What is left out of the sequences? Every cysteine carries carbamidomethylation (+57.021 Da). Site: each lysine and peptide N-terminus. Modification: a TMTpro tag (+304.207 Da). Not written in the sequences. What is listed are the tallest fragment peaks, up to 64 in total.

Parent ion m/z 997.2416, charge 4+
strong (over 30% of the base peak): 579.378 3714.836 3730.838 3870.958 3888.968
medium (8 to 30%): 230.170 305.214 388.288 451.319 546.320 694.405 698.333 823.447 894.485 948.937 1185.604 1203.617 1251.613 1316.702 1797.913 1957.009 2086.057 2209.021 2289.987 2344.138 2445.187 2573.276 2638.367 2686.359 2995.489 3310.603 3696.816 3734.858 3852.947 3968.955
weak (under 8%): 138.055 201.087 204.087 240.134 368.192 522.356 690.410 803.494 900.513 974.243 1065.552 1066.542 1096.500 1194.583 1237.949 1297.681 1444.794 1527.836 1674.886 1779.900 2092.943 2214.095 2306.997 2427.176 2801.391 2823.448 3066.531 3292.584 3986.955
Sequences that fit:
1) LS[Phospho]T[Phospho]DDLKTEEEGKTDGEGNAEDGAK (tentative)
2) LS[Phospho]TDDLKT[Phospho]EEEGKTDGEGNAEDGAK (speculative)
3) LST[Phospho]DDLKT[Phospho]EEEGKTDGEGNAEDGAK (speculative)
Protein: Sodium channel regulatory subunit beta-2 (Scn2b, P54900) | Position in protein: 191-215 | Taxon: Rattus norvegicus
Peak identities (best match): {"579.378": "y3+", "694.405": "y4+", "2445.187": "y18+", "451.319": "y1+", "1251.613": "y10+", "823.447": "y5+", "894.485": "y6+", "2344.138": "y17+", "1957.009": "y14+", "2086.057": "y15+", "305.214": "tag ion", "522.356": "y2+", "1194.583": "y9+", "1065.552": "y8+", "2427.176": "y18-H2O+"}

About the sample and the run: Organism of origin: Rattus norvegicus. Conditions of this sample: material: hippocampus; time: young adult (8 weeks old at start); extract: phosphopeptide enrichment; tmt mix: ethanol gavage and water gavage rats; fraction: 3. Cleavage enzyme: trypsin. Which instrument? Q Exactive HF.